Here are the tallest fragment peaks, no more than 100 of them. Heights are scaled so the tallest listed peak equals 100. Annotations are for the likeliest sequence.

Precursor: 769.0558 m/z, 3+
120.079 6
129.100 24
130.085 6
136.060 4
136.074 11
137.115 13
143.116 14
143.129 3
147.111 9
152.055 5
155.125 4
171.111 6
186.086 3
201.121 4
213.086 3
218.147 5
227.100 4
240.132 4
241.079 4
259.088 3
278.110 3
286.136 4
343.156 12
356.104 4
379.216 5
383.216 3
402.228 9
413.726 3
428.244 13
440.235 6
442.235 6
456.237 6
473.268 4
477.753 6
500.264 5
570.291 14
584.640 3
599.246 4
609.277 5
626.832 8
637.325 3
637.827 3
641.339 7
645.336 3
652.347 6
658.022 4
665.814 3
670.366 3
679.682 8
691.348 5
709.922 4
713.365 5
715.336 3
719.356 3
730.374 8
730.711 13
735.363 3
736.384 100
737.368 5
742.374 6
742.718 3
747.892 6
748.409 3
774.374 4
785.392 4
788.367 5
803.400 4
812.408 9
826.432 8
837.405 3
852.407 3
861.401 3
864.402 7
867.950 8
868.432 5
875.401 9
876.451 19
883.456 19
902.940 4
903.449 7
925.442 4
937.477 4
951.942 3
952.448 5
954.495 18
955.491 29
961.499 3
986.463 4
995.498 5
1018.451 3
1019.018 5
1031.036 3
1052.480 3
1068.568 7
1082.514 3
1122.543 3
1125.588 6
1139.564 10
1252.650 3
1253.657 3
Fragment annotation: {"147.11": "y1 +K", "218.15": "y2 +A", "402.23": "y4 +PS", "473.27": "y5 +A", "379.22": "y7²⁺ +QR", "1052.48": "y10 +AGS[Phospho]", "861.40": "y16²⁺", "925.44": "y17²⁺ +K", "171.11": "b2 +GL", "286.14": "b3 +D", "343.16": "b4 +G", "456.24": "b5 +I", "713.37": "b7 +KE", "413.73": "b8²⁺ +L", "955.49": "b9 +E", "1068.57": "b10 +I", "1125.59": "b11 +G", "1253.66": "b12 +Q", "691.35": "b14²⁺ +AG", "952.45": "b18²⁺", "129.10": "y1-H2O", "130.09": "y1-NH3", "201.12": "y2-NH3", "826.43": "y8-H3PO4", "883.46": "y9-H3PO4", "442.24": "y9-H3PO4²⁺", "954.50": "y10-H3PO4", "477.75": "y10-H3PO4²⁺", "1139.56": "y12-H3PO4", "570.29": "y12-H3PO4²⁺", "1252.65": "y13-H3PO4", "626.83": "y13-H3PO4²⁺", "747.89": "y15-H3PO4²⁺", "788.37": "y15-NH3²⁺", "812.41": "y16-H3PO4²⁺", "852.41": "y16-H2O²⁺", "876.45": "y17-H3PO4²⁺", "961.50": "y19-H3PO4²⁺", "1019.02": "y20-H3PO4²⁺", "937.48": "b9-H2O", "867.95": "b17-H3PO4²⁺", "903.45": "b18-H3PO4²⁺", "995.50": "b20-H3PO4²⁺", "1031.04": "b21-H3PO4²⁺", "143.12": "a2", "428.24": "a5", "736.38": "precursor-H3PO4³⁺", "186.09": "int(GQ)", "500.26": "int(KELE)"}
Possible identities:
* GLDGIKELEIGQAGS[Phospho]QRAPSAK	0.99
Modifications: phosphorylation on S15; Monoisotopic mass: 2304.1475 Da; Error: -0.8 ppm; Matched intensity: 66%; Bond coverage: 17 of 21; Species: Homo sapiens; Precursor neutral mass: 2304.146 Da

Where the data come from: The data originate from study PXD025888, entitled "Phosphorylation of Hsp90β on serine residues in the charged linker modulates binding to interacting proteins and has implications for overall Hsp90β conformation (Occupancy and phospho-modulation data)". The biological source of the sample is Homo sapiens. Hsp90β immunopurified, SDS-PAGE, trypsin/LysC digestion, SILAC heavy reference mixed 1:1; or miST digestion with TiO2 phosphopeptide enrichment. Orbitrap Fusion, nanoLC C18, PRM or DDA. Run on Orbitrap Fusion.